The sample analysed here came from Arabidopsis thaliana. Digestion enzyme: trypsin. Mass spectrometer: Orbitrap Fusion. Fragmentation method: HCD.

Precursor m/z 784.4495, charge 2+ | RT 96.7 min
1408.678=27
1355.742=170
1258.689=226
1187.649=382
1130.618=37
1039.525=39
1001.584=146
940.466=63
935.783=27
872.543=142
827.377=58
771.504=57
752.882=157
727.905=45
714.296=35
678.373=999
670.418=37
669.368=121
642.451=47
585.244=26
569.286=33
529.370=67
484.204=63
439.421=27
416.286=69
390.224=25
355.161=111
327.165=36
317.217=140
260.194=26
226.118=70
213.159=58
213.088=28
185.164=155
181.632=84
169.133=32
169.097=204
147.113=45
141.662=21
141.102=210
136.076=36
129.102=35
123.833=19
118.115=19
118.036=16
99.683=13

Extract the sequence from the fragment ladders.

For precursor m/z 784.4495 and charge 2+: neutral mass 1566.884 Da.

y series (read from the C-terminus; start 19.018, water plus a proton):
y1 147.113: +128.095 = K
y2 260.194: +113.081 = L/I
y3 317.217: +57.023 = G
y4 416.286: +99.069 = V
y5 529.370: +113.084 = L/I
y6 642.451: +113.081 = L/I
y7 771.504: +129.053 = E
y8 872.543: +101.039 = T
y9 1001.584: +129.041 = E
y10 1130.618: +129.034 = E
y11 1187.649: +57.031 = G
y12 1258.689: +71.040 = A
y13 1355.742: +97.053 = P
The gap from the last y ion to the whole peptide (MH+) is 212.15, which corresponds to maybe L/I + V; order not shown

b ions read from the N-terminal end; the starting point is a proton (1.007):
b2 213.159: +212.152 = maybe L/I + V; order not shown
b? 1039.525: +826.366 = a gap of unknown composition

Result: [gap 212.152]PAGEETELLVGLK, incomplete where a mass is shown. I and L are not distinguished.

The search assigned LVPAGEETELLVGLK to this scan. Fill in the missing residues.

LV accounts for the 212.152 gap (calc. 212.152).
Total: 1566.887 Da calculated, 1566.884 Da from the precursor.

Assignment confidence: high
Interpreted peaks:
y1-H2O 129.10
internal-PA-CO 141.10
y1 147.11
internal-PA 169.10
a2 185.16
b2 213.16
internal-PAG 226.12
y2 260.19
y3 317.22
internal-PAGE 355.16
y4 416.29
internal-PAGEE 484.20
y5 529.37
y6 642.45
y13-H2O²⁺ 669.37
y13²⁺ 678.37
y14²⁺ 727.91
y7 771.50
y8 872.54
y9 1001.58
b10 1039.53
y10 1130.62
y11 1187.65
y12 1258.69
y13 1355.74